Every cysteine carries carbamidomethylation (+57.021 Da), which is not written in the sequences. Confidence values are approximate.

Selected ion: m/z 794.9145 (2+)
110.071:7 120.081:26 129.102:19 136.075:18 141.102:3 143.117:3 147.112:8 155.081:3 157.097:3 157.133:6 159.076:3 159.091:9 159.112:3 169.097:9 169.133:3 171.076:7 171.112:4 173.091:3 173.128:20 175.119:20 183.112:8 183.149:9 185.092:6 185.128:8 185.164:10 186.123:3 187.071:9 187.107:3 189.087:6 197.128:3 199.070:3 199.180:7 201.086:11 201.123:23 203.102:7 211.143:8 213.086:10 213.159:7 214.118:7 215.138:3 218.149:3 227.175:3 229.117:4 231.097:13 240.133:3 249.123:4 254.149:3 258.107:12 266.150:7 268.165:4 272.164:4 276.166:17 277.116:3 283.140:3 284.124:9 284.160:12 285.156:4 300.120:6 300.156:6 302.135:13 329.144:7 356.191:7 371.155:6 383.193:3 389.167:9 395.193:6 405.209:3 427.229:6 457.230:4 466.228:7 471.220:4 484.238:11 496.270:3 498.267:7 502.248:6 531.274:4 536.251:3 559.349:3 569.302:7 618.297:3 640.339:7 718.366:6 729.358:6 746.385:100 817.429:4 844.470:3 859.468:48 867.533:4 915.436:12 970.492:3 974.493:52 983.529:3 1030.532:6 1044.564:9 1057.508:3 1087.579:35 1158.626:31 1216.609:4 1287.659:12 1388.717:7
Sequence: SIATWDADAVLLDAK, probable
Mods: none; Formula: C71H113N17O24; Error: +0.0 ppm; Matched intensity: 13%; Cleavages seen: 8 of 14; Observed mass: 1587.814 Da
Peak assignments:
- 129.102: y1-H2O
- 147.112: y1
- 159.091: imm W
- 173.128: a2
- 183.112: b2-H2O
- 201.123: b2
- 218.149: y2
- 254.149: b3-H2O
- 272.164: b3
- 559.349: y5
- 844.470: y8
- 1030.532: y10
- 1216.609: y11
- 1388.717: y13

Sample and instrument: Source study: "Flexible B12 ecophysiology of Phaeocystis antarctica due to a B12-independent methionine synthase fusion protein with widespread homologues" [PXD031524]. The sample analysed here came from Phaeocystis antarctica. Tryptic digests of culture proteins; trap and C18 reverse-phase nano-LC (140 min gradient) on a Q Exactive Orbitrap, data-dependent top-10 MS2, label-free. Digestion protease: trypsin. Instrument = Q Exactive.